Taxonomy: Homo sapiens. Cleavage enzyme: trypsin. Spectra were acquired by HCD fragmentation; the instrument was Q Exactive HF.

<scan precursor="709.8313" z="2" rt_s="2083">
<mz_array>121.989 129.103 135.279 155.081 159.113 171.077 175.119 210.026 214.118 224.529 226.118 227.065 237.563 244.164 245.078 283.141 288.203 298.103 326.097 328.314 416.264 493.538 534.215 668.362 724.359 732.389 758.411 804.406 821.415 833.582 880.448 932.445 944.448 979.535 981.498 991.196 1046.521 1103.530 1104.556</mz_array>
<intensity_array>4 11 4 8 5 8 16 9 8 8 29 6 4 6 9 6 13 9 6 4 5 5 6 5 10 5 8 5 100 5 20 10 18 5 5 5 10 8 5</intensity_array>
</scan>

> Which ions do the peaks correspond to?
155.081 = int(GP), 175.119 = y1, 226.118 = int(PQ), 227.065 = b2-H2O, 245.078 = b2, 283.141 = int(GPQ), 288.203 = y2, 298.103 = b3-H2O, 534.215 = int(PGSYE), 724.359 = y6, 821.415 = y7, 932.445 = y8-NH3, 1046.521 = y9, 1103.530 = y10

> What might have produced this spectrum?
1. EDAGPQPGSYEIR (almost certain)